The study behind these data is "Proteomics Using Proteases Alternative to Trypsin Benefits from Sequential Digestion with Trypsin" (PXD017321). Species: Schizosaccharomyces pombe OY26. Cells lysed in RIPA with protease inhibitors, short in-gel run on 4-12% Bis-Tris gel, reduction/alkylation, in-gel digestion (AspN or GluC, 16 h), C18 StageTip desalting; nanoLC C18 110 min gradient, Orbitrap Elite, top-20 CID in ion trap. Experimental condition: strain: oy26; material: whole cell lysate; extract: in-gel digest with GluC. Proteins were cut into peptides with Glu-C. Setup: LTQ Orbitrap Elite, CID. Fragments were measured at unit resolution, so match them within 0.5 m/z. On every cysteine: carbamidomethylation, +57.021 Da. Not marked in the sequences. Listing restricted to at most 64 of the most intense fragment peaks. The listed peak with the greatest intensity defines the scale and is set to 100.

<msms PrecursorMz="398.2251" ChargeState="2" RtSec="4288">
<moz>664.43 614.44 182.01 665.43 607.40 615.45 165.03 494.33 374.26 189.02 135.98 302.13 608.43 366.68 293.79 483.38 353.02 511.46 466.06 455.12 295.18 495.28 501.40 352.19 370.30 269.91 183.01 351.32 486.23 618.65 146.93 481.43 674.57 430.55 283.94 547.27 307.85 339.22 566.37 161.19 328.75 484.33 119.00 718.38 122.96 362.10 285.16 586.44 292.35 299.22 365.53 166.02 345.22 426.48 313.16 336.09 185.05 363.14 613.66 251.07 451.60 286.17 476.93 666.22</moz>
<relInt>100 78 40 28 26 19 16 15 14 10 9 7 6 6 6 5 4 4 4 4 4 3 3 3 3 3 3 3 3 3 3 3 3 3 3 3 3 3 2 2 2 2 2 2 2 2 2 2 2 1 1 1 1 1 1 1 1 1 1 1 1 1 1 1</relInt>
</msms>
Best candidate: MGLKALY
Conf.: secure, 99%
Calculated monoisotopic mass: 794.4360 Da
Mass error: -0.5 ppm
Cleavages seen: 5 of 6
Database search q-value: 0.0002
Protein: 6,7-dimethyl-8-ribityllumazine synthase (rib4, Q9UUB1)
Protein positions: 153-159
Neutral mass: 794.436 Da
Fragment annotation: 135.98: Imm-Y, 161.19: a2, 165.03: y1-NH3, 182.01: y1, 189.02: b2, 295.18: y2, 302.13: b3, 483.38: b5-H2O, 494.33: y4, 495.28: y4 isotope, 501.40: b5, 607.40: y5, 608.43: y5 isotope, 614.44: b6, 615.45: b6 isotope, 664.43: y6, 665.43: y6 isotope